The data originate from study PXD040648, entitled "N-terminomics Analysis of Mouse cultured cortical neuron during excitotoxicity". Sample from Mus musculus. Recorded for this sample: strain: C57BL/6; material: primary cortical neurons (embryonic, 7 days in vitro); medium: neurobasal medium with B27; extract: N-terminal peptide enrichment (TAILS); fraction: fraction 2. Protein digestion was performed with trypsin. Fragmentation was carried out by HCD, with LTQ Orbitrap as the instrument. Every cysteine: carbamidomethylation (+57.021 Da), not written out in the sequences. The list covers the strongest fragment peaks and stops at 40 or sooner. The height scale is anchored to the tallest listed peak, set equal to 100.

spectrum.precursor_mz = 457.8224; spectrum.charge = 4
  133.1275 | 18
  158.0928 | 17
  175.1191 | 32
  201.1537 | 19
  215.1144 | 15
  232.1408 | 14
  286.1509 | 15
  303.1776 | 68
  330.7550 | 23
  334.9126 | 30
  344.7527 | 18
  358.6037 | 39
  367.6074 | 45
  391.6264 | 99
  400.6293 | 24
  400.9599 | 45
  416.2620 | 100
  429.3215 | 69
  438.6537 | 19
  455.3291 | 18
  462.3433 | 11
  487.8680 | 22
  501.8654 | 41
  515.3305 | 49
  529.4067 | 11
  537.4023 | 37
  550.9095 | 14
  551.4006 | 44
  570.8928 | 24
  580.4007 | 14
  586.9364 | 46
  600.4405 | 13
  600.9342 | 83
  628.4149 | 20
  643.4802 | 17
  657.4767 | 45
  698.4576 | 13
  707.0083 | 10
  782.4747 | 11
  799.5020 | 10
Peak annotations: 175.1191 is y1 | 232.1408 is y2 | 303.1776 is y3 | 416.2620 is y4 | 515.3305 is y5 | 628.4149 is y6 | 570.8928 is y11++ | 580.4007 is y15+++ | 344.7527 is b5++ | 501.8654 is b8++ | 334.9126 is b8+++ | 551.4006 is b9++ | 600.9342 is b10++ | 400.9599 is b10+++ | 657.4767 is b11++ | 438.6537 is b11+++ | 707.0083 is b12++ | 158.0928 is y1-NH3 | 215.1144 is y2-NH3 | 286.1509 is y3-NH3
Best match: [+32.0564]-GK[+32.0564]FMK[+32.0564]PGK[+32.0564]VVLVLAGR
Estimated probability: 0.90
Other contenders: none close
PTMs: a deuterated dimethyl label on the N-terminus, a deuterated dimethyl label on K2, a deuterated dimethyl label on K5 and a deuterated dimethyl label on K8; Formula: C87H138[2H]16N22O17S; Theoretical neutral mass: 1827.2587 Da; Intensity explained: 56%; Cleavages seen: 10 of 15; Source protein: Large ribosomal subunit protein eL27 (Rpl27, P61358); Taxon: Mus musculus